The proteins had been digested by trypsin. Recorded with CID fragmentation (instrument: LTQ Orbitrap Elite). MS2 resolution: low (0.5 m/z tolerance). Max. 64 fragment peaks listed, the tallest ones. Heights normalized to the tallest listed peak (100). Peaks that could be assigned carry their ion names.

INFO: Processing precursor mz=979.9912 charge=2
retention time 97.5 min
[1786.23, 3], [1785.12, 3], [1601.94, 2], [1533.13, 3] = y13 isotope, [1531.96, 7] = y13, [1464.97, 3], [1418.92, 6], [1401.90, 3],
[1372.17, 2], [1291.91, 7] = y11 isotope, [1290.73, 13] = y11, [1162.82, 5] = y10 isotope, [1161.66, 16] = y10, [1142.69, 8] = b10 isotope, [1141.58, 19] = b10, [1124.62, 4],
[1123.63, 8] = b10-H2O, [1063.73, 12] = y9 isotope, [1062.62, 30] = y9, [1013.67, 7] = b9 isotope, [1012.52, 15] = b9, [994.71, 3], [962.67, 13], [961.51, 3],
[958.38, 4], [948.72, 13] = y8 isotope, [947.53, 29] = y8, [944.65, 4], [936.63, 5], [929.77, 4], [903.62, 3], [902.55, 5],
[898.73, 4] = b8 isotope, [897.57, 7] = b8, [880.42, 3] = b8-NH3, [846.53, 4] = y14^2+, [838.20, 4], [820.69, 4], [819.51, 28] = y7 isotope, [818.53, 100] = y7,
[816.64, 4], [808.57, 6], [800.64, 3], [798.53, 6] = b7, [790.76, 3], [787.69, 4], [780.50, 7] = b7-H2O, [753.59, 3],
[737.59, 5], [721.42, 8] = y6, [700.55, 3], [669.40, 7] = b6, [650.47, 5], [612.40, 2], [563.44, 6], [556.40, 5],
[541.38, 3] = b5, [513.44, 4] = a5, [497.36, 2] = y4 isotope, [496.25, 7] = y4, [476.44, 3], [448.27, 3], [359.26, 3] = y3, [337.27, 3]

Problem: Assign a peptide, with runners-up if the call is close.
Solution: GPLC[+57.0215]LQEVDEPPQHALR (99%)

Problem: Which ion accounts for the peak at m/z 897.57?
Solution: The m/z 897.57 peak is b8, meaning the first 8 residues (GPLCLQEV), charge 1+.